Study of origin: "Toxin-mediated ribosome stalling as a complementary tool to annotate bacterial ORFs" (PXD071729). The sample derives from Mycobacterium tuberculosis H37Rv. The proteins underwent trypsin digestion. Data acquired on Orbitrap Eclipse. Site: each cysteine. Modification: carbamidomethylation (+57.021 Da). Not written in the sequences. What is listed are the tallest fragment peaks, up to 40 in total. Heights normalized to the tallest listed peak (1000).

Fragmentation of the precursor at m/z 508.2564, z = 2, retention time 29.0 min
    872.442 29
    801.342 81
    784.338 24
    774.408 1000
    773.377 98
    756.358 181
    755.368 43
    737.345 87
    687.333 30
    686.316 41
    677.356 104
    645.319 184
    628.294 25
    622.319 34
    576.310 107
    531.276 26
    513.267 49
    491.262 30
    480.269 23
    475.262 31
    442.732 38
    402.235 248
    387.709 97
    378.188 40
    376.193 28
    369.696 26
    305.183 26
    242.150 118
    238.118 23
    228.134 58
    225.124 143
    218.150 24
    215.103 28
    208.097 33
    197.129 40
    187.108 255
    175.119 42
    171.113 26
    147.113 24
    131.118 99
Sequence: (+42.01)-TVQNEPSAK (near certain)
Monoisotopic mass: 1014.4982 Da
Matched intensity: 31%
Bond coverage: 8 of 8
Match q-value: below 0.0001
Protein's organism: Mycobacterium tuberculosis
Measured neutral mass: 1014.498 Da
Peak assignments: 402.235: y4; 645.319: y6; 756.358: y7-NH3; 225.124: b2-H2O; 773.377: y7; 513.267: y5-H2O; 755.368: y7-H2O; 378.188: y7-H2O²⁺; 872.442: y8; 305.183: y3; 531.276: y5; 628.294: y6-NH3; 218.150: y2; 147.113: y1
Probably co-isolated: IQPTTVNSR (2+), giving 175.119: y1; 242.150: b2; 376.193: y3; 475.262: y4; 576.310: y5; 677.356: y6; 774.408: y7